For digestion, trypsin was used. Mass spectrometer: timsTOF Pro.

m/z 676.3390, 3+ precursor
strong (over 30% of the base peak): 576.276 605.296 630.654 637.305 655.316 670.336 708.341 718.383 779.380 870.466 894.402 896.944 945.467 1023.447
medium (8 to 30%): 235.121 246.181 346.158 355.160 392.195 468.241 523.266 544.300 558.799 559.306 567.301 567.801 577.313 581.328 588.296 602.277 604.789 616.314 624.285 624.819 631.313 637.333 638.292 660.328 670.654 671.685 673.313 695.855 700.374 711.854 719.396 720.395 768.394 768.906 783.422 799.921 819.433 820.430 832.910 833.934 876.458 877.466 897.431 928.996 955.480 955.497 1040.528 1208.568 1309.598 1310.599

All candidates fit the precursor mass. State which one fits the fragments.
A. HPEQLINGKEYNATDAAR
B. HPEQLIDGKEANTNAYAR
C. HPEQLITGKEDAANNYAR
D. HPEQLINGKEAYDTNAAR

Selected: C, HPEQLITGKEDAANNYAR. Per candidate, the matched b and y ions number 9 for A, 9 for B, 24 for C and 9 for D.

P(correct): 0.99
Fragment annotation:
b2: 235.121
y6-NH3 2+: 346.158
int. PEQ: 355.160
y3-NH3: 392.195
y4: 523.266
b10-NH3 2+: 558.799
b10 2+: 567.301
b10 2+ isotope: 567.801
y10 2+: 576.276
a5: 577.313
int. PEQLI: 581.328
y11 2+: 604.789
b5: 605.296
b11 2+: 624.819
y17 3+: 630.654
y5: 637.305
y12 2+: 655.316
b12 2+: 660.328
prec-H2O 3+: 670.336
prec-NH3 3+: 670.654
b13 2+: 695.855
b6-H2O: 700.374
y6: 708.341
y13 2+: 711.854
b6: 718.383
y14 2+: 768.394
y7: 779.380
b7: 819.433
b8: 876.458
b8 isotope: 877.466
y8: 894.402
y16 2+: 896.944
y17 2+: 945.467
y9: 1023.447
y11: 1208.568
y12: 1309.598
y12 isotope: 1310.599